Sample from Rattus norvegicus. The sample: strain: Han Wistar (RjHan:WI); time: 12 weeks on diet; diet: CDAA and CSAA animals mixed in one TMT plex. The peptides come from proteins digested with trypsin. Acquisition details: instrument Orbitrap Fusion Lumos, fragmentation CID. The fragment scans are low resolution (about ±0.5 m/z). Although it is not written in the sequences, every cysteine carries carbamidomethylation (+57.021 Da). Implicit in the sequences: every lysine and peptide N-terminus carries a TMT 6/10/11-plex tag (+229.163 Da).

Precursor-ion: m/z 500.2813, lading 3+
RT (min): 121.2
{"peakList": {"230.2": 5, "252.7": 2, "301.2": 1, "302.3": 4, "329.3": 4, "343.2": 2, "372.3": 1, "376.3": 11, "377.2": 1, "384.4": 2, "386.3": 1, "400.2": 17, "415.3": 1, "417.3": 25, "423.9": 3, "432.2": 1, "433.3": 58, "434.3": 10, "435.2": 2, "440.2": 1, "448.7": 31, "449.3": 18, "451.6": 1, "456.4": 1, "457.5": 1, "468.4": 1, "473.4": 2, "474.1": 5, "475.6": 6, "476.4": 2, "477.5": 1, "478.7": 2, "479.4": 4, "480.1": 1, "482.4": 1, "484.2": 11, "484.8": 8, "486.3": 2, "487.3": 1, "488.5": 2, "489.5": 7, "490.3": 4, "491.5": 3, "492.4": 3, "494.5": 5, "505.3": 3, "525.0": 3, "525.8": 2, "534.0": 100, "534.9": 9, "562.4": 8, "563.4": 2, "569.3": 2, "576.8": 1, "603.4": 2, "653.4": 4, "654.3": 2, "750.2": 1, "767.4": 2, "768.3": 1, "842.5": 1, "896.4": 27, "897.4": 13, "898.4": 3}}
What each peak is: 376.3 y1 +K, 433.3 y2 +G, 603.4 y4 +VA, 302.3 y4^2+, 423.9 y6^2+ +NE, 653.4 b3 +M[+15.9949]YL, 896.4 b5 +NE, 448.7 b5^2+, 534.0 b7^2+ +VA, 486.3 y3-H2O, 494.5 prec-H2O^3+, 434.3 y2 M+1, 654.3 b3 M+1, 897.4 b5 M+1
Peptide: M[+15.9949]YLNEVAGK
Estimated probability: 0.99
Competing matches: n/a
Modified residues: oxidation on M1
Formula: C61[13C]8H113N13[15N]2O19S
Error: -3.1 ppm
Intensity explained: 59%
Bonds covered: 4 of 8